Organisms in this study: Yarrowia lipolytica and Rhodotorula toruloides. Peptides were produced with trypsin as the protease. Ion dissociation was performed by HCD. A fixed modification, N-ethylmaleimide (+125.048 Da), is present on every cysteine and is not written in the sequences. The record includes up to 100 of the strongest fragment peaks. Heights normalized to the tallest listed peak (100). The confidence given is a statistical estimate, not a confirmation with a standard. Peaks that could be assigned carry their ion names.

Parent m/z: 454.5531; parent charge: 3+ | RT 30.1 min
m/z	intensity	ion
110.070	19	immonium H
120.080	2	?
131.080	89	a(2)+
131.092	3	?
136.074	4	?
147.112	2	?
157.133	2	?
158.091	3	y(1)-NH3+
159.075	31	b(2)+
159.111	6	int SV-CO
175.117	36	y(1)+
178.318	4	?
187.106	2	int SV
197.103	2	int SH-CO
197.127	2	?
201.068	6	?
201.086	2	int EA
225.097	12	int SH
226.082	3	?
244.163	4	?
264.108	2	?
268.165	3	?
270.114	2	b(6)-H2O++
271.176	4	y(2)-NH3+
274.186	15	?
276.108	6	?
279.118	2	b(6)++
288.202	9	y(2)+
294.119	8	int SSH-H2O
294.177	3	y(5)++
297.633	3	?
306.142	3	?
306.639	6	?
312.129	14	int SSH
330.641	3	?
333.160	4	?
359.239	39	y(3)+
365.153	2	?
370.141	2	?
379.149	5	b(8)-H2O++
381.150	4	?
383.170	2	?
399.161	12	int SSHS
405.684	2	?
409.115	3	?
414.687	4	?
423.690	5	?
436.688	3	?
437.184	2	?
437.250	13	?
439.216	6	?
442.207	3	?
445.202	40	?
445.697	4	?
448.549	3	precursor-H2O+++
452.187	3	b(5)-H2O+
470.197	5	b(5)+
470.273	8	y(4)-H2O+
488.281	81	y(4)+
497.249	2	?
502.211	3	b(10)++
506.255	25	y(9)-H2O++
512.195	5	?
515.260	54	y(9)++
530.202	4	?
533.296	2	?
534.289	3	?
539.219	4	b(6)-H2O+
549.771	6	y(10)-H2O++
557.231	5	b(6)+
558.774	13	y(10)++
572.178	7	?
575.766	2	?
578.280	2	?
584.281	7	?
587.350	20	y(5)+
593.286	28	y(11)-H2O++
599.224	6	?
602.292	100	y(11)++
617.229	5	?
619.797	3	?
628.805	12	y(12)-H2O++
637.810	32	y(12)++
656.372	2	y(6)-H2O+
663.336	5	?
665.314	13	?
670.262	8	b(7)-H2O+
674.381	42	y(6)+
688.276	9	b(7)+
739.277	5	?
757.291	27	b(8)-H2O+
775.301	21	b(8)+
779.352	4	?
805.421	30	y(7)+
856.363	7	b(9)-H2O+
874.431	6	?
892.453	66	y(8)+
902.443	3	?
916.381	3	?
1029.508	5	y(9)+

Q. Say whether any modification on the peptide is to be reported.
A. No reportable modification.

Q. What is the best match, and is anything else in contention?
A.
1. SASSHSMSVEAIR (secure, 99%)

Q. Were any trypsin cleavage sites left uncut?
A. There are none.

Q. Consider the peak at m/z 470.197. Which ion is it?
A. The ion b(5)+ gives the peak at m/z 470.197; it corresponds to the first 5 residues (SASSH), charge 1+.

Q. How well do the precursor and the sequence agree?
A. By calculation the m/z is 454.5541, which means an error of -2.2 ppm.